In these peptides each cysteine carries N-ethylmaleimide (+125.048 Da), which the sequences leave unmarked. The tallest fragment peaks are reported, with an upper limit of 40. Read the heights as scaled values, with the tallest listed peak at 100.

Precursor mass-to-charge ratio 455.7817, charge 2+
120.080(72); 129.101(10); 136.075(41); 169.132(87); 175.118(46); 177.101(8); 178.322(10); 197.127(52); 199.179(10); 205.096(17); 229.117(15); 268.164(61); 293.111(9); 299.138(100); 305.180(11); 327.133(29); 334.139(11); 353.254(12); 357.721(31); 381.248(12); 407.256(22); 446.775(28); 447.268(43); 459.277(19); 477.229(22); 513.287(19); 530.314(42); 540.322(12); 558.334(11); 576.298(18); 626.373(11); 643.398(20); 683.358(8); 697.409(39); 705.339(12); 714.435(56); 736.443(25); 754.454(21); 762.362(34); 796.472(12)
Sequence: PVAIAAGRR
Confidence in the match: almost certain, 99%
Modified residues: none; Error: -2.2 ppm; Backbone bonds with an ion: 6 of 8; Neutral mass: 909.549 Da; Cleavage: one end was not made by the enzyme; Stretches of unproven order: A6-R8
Peak assignments: a2 (169.132), y1 (175.118), b2 (197.127), b3 (268.164), a4 (353.254), y7 2+ (357.721), b4 (381.248), y8 2+ (407.256), parent-H2O 2+ (446.775), parent-NH3 2+ (447.268), y4 (459.277), y5-NH3 (513.287), y5 (530.314), y6-NH3 (626.373), y6 (643.398), y7-NH3 (697.409), y7 (714.435), b8 (736.443), y8-NH3 (796.472)

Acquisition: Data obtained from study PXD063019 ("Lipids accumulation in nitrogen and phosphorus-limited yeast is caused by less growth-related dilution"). Organisms in this study: Yarrowia lipolytica and Rhodotorula toruloides. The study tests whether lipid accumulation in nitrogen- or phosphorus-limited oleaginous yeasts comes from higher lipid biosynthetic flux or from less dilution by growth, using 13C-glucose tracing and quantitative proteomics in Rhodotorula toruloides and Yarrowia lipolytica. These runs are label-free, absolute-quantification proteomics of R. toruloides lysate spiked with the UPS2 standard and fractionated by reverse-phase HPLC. Digest: trypsin. Fragmentation technique: HCD.